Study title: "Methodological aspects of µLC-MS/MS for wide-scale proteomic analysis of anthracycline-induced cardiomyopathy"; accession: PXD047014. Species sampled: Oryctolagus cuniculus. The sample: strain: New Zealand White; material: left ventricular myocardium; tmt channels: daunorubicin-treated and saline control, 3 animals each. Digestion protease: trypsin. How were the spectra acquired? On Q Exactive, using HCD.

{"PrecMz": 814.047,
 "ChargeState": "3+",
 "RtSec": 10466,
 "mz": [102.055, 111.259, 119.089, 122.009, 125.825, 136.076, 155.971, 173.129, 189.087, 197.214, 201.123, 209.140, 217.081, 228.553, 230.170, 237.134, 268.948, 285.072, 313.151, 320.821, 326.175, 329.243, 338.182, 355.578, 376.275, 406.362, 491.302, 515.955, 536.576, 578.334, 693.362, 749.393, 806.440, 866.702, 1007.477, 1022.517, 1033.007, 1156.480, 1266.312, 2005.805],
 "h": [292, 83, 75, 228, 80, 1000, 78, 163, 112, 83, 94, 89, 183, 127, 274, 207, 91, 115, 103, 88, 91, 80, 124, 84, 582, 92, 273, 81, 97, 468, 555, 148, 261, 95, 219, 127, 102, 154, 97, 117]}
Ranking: {"VHTPSGAVEEC(+45.99)YVSELDSDK(+229.16)": "99%"}
Modifications: methylthio (MMTS) blocking on C11 and a TMT 6/10/11-plex tag on K20; Elemental formula: C100[13C]4H163N24[15N]O38S2; Calculated monoisotopic mass: 2439.1137 Da; Explained intensity: 70%; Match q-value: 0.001; Source protein: Filamin C (FLNC, A0A5F9DNN5); Residues: 2347-2366; Residues the ladder does not order: V1-H2, P4-V8, Y12-V13, S14-E15
Fragment annotation:
- Y immonium, 136.08
- y1, 376.28
- y4, 693.36
- y3, 578.33
- E immonium, 102.06
- intact tag, 230.17
- y2, 491.30
- y5, 806.44
- b10, 1007.48
- b2, 237.13
- internal SE, 217.08
- b11, 1156.48
- b8, 749.39
- y7, 1022.52
- b3, 338.18
- internal SE-CO, 189.09
- internal PSGA, 313.15
- a2, 209.14